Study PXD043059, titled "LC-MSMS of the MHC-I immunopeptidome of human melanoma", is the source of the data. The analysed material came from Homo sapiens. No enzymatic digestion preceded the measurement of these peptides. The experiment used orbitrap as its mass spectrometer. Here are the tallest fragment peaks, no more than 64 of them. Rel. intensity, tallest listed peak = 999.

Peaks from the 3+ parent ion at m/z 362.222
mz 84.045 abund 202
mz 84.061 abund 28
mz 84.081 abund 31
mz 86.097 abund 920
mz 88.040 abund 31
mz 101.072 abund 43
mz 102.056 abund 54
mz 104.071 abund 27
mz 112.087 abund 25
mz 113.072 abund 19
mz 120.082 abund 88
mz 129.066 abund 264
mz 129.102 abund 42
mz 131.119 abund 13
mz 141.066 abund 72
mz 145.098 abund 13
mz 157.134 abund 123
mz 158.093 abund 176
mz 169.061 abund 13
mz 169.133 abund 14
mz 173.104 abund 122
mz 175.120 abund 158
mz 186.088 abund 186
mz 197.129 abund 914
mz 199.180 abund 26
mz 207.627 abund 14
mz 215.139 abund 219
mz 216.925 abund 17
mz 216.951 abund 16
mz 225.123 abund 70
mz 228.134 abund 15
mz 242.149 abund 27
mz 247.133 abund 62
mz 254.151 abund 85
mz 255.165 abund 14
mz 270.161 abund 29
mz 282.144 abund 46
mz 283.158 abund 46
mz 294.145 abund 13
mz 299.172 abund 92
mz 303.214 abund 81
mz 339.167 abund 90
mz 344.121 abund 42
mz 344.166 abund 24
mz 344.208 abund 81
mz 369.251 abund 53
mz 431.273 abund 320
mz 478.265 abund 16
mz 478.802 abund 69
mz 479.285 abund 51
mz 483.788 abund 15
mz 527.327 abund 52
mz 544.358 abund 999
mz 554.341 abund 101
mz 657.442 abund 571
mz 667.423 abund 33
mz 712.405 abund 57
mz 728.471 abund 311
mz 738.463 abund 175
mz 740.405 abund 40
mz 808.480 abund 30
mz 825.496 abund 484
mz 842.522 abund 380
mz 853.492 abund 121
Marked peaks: y1 +R (175.120); y2 +K (303.214); y3 +Q (431.273); y4 +L (544.358); y5 +I (657.442); y6 +A (728.471); y7 +N (842.522); y1-NH3 (158.093); y3-NH3^2 (207.627); y4-NH3 (527.327); y7-NH3 (825.496); b2-H2O (225.123); b3-H2O (339.167); a1 (102.056); a2 (215.139); internal NA (186.088); internal IN (228.134); internal LQ (242.149); internal INA (299.172); immonium E-H2O (84.045); immonium K-NH3 (84.081); immonium L/I (86.097); immonium Q (101.072); immonium R-NH3 (112.087)
Likeliest peptide: EINAILQKR
Probability: 99%
Other candidates: n/a
PTMs: none; Calculated monoisotopic mass: 1083.6400 Da; Cleavages seen: 7 of 8; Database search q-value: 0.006